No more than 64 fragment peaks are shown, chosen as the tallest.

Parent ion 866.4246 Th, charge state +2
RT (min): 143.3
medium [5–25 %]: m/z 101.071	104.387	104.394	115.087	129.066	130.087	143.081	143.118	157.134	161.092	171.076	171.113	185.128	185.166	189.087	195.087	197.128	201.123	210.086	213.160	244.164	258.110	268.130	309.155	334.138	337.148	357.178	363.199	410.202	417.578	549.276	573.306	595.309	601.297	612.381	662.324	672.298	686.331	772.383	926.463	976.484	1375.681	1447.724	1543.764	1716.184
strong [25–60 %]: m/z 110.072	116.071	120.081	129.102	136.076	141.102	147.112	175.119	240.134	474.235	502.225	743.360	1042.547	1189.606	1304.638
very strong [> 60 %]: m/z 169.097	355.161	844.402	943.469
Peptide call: STPAADFVVTGHWSTR, probability 0.99
Theoretical neutral mass: 1730.8376 Da; Matched intensity: 70%; Backbone bonds with an ion: 12 of 15; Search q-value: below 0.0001; Protein: Phosphoserine aminotransferase (serC, Q7WGU2); Location: 93-108; Protein's organism: Bordetella bronchiseptica; Observed mass: 1730.835 Da
Peak annotations:
mz,ion
175.119,y(1)
363.199,y(3)
549.276,y(4)
686.331,y(5)
743.360,y(6)
844.402,y(7)
943.469,y(8)
1042.547,y(9)
1189.606,y(10)
595.309,y(10)++
1304.638,y(11)
1375.681,y(12)
1543.764,y(14)
772.383,y(14)++
189.087,b(2)
357.178,b(4)
926.463,y(8)-NH3
171.076,b(2)-H2O
268.130,b(3)-H2O
410.202,b(5)-H2O
672.298,b(7)-H2O
161.092,a(2)
115.087,AA-CO internal
141.102,PA-CO internal
143.081,AA internal
169.097,PA internal
195.087,GH internal
201.123,VT internal
240.134,PAA internal
258.110,AAD internal
334.138,ADF internal
355.161,PAAD internal
601.297,PAADFV internal
110.072,immonium H
120.081,immonium F

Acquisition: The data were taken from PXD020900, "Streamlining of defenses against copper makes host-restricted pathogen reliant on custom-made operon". Species sampled: Bordetella bronchiseptica. The sample: material: cells; medium: Stainer-Scholte medium. Proteins were proteolysed with trypsin. Spectra from Q Exactive.